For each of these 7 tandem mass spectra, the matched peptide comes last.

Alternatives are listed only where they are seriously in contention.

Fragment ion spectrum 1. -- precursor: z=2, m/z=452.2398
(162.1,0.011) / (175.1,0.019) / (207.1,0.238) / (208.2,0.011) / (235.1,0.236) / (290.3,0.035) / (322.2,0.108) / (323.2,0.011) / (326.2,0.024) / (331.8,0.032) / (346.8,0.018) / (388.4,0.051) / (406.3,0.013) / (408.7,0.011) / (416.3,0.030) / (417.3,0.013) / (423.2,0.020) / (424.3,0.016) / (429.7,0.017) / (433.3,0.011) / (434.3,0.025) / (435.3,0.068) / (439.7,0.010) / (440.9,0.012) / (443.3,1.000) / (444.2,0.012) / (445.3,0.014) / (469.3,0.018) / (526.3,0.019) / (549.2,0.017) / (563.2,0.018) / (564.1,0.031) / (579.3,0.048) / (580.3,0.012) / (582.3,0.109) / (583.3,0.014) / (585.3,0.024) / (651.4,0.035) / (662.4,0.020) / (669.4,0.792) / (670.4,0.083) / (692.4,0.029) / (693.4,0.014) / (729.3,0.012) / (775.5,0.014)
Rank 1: SFSFLFR (confidence 0.99)
PTMs: none
Error: +0.0 ppm
Explained intensity: 80%
Order not shown by the fragments: S1-F2, S3-F4, L5-R7
Marked peaks: a2+ = 207.1, b2+ = 235.1, y2+ or b3+ = 322.2, y5-H2O++ = 326.2, y3+ = 435.3, prec-H2O++ = 443.3, y4+ or b5+ = 582.3, y5-H2O+ = 651.4, y5+ = 669.4, y5+ isotope = 670.4

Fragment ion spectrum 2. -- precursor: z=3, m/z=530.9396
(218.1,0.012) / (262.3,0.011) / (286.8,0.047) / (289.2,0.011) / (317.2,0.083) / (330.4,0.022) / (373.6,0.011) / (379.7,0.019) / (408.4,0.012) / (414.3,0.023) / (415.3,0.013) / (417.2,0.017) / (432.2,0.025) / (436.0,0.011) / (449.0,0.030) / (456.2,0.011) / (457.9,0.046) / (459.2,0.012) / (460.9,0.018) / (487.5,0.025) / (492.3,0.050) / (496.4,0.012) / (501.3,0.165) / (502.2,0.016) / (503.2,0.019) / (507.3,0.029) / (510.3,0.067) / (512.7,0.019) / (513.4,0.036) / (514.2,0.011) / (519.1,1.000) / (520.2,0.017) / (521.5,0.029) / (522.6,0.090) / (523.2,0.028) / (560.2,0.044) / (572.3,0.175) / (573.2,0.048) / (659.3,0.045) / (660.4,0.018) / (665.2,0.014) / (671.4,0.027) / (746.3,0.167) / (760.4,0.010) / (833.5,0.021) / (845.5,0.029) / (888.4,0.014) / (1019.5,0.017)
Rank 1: KNDISISSSSPNVSR (confidence 0.90)
PTMs: none
Error: -2.5 ppm
Explained intensity: 32%
Order not shown by the fragments: K1-I6, P11-R15
Marked peaks: y5++ = 286.8, b8-H2O++ = 414.3, b10-H2O++ = 501.3, b10++ = 510.3, y5+ = 572.3, y5+ isotope = 573.2, y6+ = 659.3, y6+ isotope = 660.4, b6+ = 671.4, y7+ = 746.3, y8+ = 833.5, b8+ = 845.5, b10+ = 1019.5

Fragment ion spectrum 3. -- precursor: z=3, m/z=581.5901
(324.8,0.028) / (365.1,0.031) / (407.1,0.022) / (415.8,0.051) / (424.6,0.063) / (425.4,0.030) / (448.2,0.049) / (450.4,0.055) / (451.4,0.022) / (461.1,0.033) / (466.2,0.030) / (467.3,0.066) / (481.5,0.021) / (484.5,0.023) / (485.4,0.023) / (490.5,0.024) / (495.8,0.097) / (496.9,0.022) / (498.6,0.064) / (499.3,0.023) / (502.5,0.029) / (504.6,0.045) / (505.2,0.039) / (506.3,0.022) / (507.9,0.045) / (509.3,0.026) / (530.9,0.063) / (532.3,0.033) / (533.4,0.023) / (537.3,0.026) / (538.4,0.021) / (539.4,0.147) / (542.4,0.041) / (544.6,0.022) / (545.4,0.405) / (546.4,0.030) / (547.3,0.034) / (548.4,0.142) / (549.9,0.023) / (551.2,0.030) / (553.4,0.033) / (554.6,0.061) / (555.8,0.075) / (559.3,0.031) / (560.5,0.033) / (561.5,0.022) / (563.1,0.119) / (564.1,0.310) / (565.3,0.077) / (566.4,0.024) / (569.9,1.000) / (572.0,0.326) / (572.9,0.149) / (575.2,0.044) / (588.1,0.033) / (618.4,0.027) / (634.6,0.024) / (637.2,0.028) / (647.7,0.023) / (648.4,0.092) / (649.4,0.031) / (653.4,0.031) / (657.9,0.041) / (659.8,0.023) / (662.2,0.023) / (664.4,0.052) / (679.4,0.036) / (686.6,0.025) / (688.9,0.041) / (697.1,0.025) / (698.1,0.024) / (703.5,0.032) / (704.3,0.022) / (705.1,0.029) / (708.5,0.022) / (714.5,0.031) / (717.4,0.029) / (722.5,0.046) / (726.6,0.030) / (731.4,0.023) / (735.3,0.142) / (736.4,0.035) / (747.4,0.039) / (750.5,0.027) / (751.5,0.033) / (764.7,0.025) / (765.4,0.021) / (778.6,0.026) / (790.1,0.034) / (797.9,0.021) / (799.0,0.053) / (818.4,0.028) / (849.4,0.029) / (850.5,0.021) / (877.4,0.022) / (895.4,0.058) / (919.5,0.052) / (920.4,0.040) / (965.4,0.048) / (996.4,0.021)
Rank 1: C[Carbamidomethyl]HYASQTC[Carbamidomethyl]SPIAGYK (confidence 0.99)
PTMs: carbamidomethylation on C1 and carbamidomethylation on C8
Error: -3.9 ppm
Explained intensity: 15%
Order not shown by the fragments: C1-Y3, A4-S5, P10-K15
Marked peaks: b3+ = 461.1, b8-H2O++ = 495.8, b9-H2O++ = 539.4, b9++ = 548.4, y10++ = 563.1, y6+ = 648.4, y6+ isotope = 649.4, y7+ = 735.3, y7+ isotope = 736.4, y8+ = 895.4, y9+ = 996.4

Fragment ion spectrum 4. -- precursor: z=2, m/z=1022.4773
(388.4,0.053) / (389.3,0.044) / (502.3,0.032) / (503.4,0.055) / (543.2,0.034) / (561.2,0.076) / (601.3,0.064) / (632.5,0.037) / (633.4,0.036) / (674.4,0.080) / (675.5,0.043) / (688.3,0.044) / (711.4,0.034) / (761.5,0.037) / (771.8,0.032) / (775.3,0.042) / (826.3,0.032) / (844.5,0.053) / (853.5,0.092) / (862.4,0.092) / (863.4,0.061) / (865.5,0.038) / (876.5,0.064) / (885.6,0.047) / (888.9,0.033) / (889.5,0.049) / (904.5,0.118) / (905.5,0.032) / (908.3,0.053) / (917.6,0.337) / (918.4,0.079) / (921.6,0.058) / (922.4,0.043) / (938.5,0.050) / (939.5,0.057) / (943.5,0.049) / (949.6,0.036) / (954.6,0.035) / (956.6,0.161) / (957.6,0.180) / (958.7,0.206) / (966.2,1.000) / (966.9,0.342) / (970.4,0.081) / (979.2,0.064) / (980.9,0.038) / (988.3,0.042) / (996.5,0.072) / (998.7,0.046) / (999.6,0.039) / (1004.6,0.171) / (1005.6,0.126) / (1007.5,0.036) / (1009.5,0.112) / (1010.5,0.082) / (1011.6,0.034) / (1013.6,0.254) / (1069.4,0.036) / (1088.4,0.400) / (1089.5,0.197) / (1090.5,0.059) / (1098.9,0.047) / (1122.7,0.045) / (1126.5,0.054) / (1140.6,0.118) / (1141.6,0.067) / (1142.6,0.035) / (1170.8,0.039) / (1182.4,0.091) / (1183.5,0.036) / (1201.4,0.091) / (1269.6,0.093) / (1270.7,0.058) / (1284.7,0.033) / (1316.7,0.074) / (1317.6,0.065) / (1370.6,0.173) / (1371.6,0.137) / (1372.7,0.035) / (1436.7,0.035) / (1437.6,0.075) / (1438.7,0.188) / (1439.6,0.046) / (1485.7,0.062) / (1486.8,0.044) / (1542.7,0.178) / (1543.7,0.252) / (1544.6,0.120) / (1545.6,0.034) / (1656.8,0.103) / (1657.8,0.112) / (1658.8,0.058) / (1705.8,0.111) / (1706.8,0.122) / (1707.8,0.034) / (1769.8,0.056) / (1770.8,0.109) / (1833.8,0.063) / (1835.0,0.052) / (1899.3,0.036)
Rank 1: IPGAYGDTEMFTEEDIKK (confidence 0.99)
PTMs: none
Error: -5.2 ppm
Explained intensity: 47%
Order not shown by the fragments: none
Marked peaks: y3+ = 388.4, b5+ = 502.3, y4+ = 503.4, y5+ = 632.5, b7+ = 674.4, b7+ isotope = 675.5, y6+ = 761.5, y13++ = 771.8, b8+ = 775.3, y14++ = 853.5, y7+ = 862.4, y7+ isotope = 863.4, y15++ = 888.9, b9+ = 904.5, b9+ isotope = 905.5, y16++ = 917.6, y17++ = 966.2, a10+ = 1007.5, y8+ = 1009.5, y8+ isotope = 1010.5, prec-H2O++ = 1013.6, y9+ = 1140.6, y9+ isotope = 1141.6, b11+ = 1182.4, b11+ isotope = 1183.5, y10+ = 1269.6, y10+ isotope = 1270.7, y11+ = 1370.6, y11+ isotope = 1371.6, y12+ = 1485.7, y12+ isotope = 1486.8, y13+ = 1542.7, b15+ = 1656.8, b15+ isotope = 1657.8, y14+ = 1705.8, y14+ isotope = 1706.8, b16+ = 1769.8, y16+ = 1833.8

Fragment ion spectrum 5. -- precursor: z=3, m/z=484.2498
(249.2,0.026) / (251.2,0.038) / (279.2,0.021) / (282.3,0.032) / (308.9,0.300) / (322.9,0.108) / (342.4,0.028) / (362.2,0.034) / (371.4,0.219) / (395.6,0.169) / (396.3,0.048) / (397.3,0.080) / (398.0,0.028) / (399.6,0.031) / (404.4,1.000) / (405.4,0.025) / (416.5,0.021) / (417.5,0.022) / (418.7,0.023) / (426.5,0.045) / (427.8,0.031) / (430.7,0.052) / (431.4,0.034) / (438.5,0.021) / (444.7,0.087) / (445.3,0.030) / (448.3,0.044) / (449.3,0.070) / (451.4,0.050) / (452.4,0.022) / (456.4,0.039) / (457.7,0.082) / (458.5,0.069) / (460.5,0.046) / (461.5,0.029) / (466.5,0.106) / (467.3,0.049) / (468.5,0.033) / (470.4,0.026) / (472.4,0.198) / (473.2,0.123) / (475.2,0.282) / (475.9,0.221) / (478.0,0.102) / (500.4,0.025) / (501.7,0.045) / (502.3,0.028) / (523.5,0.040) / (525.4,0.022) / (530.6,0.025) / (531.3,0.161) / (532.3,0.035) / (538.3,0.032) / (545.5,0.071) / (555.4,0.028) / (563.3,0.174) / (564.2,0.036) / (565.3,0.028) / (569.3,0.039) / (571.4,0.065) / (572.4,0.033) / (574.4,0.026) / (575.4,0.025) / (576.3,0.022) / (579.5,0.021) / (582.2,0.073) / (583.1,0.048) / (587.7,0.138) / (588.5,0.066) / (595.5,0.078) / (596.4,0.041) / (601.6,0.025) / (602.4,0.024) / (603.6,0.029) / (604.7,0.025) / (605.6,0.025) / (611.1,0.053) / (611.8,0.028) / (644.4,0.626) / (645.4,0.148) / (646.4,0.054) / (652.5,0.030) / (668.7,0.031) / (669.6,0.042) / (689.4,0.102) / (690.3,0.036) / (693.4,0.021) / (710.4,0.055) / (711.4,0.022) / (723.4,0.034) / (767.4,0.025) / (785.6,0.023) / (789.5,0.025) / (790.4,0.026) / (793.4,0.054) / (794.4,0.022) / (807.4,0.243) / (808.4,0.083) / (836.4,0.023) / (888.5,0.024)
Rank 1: KIC[Carbamidomethyl]EIPFNSTNK (confidence 0.99)
PTMs: carbamidomethylation on C3
Error: -0.7 ppm
Explained intensity: 41%
Order not shown by the fragments: K1-E4, S9-K12
Marked peaks: b5++ = 322.9, b6++ = 371.4, y7++ = 404.4, b7++ = 444.7, y4+ = 449.3, b4+ = 531.3, b4+ isotope = 532.3, y5+ = 563.3, y5+ isotope = 564.2, b5+ = 644.4, b5+ isotope = 645.4, y6+ = 710.4, y6+ isotope = 711.4, y7+ = 807.4, y7+ isotope = 808.4, b7+ = 888.5

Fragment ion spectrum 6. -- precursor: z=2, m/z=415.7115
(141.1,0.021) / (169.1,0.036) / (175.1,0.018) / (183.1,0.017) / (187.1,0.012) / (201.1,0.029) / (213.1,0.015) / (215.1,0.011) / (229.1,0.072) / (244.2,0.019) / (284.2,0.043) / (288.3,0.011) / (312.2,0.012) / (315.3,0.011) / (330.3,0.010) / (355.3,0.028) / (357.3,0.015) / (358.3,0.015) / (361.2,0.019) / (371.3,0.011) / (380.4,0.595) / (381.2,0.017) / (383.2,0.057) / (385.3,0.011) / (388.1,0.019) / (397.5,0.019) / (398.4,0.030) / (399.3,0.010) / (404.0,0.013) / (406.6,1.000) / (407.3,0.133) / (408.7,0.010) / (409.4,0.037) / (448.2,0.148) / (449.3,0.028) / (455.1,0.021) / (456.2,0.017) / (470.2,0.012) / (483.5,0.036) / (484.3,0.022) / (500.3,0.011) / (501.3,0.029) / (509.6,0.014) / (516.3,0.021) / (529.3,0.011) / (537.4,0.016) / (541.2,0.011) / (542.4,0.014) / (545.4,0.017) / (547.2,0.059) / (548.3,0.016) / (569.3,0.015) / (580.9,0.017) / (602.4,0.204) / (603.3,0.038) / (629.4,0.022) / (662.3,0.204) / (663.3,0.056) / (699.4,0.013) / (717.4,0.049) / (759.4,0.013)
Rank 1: APDVSWR (confidence 0.99)
PTMs: none
Error: +0.2 ppm
Explained intensity: 65%
Order not shown by the fragments: S5-R7
Marked peaks: a2+ = 141.1, b2+ = 169.1, b3+ = 284.2, a4+ = 355.3, y6++ = 380.4, b4+ = 383.2, prec-H2O++ = 406.6, y3+ = 448.2, y3+ isotope = 449.3, y4+ = 547.2, y4+ isotope = 548.3, y5+ = 662.3, y5+ isotope = 663.3

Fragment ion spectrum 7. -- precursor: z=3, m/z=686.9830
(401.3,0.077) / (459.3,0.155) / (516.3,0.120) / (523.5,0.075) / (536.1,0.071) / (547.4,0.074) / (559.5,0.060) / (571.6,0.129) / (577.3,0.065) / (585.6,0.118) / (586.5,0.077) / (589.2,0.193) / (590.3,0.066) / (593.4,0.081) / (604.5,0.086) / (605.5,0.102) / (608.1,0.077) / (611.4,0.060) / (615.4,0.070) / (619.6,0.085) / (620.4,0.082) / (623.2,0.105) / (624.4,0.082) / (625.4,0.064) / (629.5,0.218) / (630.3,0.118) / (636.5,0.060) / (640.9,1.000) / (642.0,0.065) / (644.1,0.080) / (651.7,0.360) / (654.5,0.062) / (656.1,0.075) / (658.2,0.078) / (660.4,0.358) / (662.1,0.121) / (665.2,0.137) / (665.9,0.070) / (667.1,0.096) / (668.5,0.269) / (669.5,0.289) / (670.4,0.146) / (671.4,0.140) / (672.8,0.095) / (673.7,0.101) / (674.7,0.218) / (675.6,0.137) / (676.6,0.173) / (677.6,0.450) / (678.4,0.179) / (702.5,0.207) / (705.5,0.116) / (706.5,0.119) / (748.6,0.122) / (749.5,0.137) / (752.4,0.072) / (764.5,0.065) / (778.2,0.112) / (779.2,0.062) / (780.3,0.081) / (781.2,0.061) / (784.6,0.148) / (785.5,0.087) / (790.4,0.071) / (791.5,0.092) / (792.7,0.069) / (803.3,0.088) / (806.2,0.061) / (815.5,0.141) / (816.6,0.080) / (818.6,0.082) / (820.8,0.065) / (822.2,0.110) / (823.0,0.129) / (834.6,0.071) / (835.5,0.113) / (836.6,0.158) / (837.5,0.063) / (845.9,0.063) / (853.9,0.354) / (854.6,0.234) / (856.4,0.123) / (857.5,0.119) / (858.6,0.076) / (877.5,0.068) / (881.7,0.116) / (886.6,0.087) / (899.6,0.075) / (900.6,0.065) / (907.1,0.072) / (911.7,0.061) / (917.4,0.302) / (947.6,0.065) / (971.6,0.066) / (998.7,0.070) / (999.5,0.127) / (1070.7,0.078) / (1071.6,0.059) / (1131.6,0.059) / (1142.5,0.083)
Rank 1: DTLEDDNPLEPVTEESAGK (confidence 0.90)
PTMs: none
Error: -0.3 ppm
Explained intensity: 5%
Order not shown by the fragments: D1-N7, P8-E10, P11-K19
Marked peaks: b4+ or y9++ = 459.3, b7+ = 803.3, y9+ = 917.4, b10+ = 1142.5

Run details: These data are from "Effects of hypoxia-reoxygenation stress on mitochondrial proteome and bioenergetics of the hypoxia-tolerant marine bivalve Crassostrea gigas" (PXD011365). Sample organism: Magallana gigas. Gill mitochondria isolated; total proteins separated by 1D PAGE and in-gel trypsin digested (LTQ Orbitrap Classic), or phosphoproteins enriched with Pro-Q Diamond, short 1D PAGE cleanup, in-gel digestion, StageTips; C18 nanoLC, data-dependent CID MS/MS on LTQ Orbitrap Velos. The peptides come from proteins digested with trypsin. Expect fragment mass errors of up to 0.5 m/z.